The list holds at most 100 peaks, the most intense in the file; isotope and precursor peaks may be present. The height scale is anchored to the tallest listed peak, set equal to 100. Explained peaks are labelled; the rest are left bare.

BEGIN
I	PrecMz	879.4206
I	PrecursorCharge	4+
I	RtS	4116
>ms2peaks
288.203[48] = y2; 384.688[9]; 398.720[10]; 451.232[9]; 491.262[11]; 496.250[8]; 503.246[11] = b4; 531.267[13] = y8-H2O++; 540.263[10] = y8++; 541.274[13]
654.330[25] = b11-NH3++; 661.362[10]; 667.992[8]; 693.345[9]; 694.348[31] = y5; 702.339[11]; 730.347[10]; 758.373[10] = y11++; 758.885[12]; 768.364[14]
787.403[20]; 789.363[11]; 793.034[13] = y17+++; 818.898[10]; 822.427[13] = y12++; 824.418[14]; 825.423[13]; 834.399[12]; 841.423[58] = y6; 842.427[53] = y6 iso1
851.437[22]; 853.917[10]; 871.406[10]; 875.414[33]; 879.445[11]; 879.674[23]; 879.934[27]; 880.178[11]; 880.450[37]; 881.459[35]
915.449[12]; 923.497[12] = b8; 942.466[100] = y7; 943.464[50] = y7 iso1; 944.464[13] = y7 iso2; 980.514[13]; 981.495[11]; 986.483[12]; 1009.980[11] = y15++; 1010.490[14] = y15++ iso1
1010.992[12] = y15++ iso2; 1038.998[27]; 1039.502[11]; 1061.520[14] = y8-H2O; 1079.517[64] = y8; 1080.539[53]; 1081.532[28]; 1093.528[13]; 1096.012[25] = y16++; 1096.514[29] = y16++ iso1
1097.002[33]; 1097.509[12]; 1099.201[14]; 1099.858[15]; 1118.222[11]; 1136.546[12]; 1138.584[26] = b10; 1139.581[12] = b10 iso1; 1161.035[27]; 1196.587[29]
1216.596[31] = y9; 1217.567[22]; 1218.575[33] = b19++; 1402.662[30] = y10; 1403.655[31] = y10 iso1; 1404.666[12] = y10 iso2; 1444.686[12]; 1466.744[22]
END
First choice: YPIEHGIITNWD[Carbamidomethyl]DMEKIWHHTFYNELR
Probability correct: 0.40
Other possibilities: YPIEHGIITNWDDME[Carbamidomethyl]KIWHHTFYNELR, 0.10; YPIEH[Carbamidomethyl]GIITNWDDMEKIWHHTFYNELR, 0.05; [Carbamidomethyl]-YPIEHGIITNWDDMEKIWHHTFYNELR, 0.05

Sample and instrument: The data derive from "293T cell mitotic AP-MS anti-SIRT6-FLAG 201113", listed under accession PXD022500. The sample was prepared from Homo sapiens. Experimental condition: strain: HEK293T; material: cells; treatment: paclitaxel (mitotic arrest); time: mitosis; medium: DMEM with 10% fetal bovine serum; extract: anti-FLAG immunoprecipitation, in-gel digest. Digestion enzyme: trypsin. Instrument = Q Exactive HF; fragmentation = HCD.